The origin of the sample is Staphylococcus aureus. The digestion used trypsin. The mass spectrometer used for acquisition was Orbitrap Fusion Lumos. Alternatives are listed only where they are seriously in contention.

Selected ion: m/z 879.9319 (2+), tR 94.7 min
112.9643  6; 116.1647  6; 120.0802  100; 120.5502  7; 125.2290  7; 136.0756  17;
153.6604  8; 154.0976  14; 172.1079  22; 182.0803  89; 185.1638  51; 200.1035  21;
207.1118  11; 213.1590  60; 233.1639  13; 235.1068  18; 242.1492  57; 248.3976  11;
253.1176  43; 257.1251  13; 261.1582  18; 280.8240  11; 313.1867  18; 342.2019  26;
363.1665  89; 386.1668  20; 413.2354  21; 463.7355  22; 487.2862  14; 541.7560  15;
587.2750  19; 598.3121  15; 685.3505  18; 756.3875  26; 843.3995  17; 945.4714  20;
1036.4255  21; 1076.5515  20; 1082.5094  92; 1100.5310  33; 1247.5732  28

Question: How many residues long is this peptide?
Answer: Residues: 17.

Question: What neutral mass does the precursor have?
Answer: 1757.849 Da, found by subtracting 1.00728 from the m/z and multiplying the difference by 2.

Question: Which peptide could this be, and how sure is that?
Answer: LVEAGQSASTSSFLQAY
ID confidence: very high, 99%

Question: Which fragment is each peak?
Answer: {"immonium F": 120.0802, "immonium Y": 136.0756, "internal-QA-CO": 172.1079, "y1+": 182.0803, "a2+": 185.1638, "internal-QA": 200.1035, "b2+": 213.1590, "internal-FL-CO": 233.1639, "y2-H2O+": 235.1068, "internal-LQ": 242.1492, "y2+": 253.1176, "internal-AGQ": 257.1251, "internal-FL": 261.1582, "internal-LQA": 313.1867, "b3+": 342.2019, "y3-H2O+": 363.1665, "internal-EAGQ": 386.1668, "b4+": 413.2354, "b6+": 598.3121, "b7+": 685.3505, "b8+": 756.3875, "b13-H2O+": 1247.5732}